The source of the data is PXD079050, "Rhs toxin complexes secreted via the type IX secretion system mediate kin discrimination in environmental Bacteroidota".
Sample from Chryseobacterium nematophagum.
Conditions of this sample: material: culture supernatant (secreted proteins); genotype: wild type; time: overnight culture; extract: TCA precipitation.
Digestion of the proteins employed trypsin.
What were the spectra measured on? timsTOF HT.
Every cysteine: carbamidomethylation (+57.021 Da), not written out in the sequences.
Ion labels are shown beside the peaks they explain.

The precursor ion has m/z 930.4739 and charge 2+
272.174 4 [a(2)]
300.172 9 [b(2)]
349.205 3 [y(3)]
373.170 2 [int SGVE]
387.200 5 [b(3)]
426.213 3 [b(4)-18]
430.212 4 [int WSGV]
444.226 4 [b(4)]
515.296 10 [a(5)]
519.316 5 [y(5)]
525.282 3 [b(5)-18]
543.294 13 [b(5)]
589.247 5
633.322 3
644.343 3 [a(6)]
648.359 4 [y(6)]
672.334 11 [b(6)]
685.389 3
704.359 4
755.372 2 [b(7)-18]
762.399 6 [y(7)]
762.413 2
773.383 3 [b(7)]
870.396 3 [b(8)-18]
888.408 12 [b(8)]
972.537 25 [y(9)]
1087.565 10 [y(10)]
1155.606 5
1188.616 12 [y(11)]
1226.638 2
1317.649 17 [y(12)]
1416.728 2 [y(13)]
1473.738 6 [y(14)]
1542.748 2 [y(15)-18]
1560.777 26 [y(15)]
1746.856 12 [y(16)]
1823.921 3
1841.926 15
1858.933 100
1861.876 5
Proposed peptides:
1. IWSGVETDPLNEGLTTK (confident)
Formula: C82H130N20O29; Calculated monoisotopic mass: 1858.9313 Da; Bonds covered: 12 of 16; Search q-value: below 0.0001; Protein match: Teneurin-like YD-shell domain-containing protein (D1632_10710, A0A3M7LBY0); Taxon: Chryseobacterium nematophagum; Stretches of unproven order: P9-L10, G13-L14, T15-K17